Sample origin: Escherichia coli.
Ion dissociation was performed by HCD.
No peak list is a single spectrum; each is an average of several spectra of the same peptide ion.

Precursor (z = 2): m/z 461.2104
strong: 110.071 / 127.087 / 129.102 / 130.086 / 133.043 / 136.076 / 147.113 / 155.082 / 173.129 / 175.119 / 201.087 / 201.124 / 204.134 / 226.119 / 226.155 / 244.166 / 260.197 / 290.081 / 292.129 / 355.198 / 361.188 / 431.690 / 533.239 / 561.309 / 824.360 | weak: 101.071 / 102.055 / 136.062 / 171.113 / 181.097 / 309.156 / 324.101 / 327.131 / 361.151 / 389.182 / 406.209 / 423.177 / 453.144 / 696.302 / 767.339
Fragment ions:
147.113 y1 +K
244.166 y2 +P
533.239 y4 +C[Carbamidomethyl]E
696.302 y5 +Y
767.339 y6 +A
824.360 y7 +G
155.082 b2 +PG
226.119 b3 +A
389.182 b4 +Y
129.102 y1-18
130.086 y1-17
226.155 y2-18
355.198 y3-18
127.087 a2
361.188 a4
290.081 internal C[Carbamidomethyl]E
292.129 internal GAY
324.101 internal YC[Carbamidomethyl]
453.144 internal YC[Carbamidomethyl]E
102.055 imm E
133.043 imm C(cam)
136.076 imm Y
Interpretation: PGAYC[Carbamidomethyl]EPK (confidence 99%)
Matched intensity: 66%
Backbone bonds with an ion: 6 of 7
From protein: Aconitate hydratase B (acnB, P36683)
Protein positions: 400-407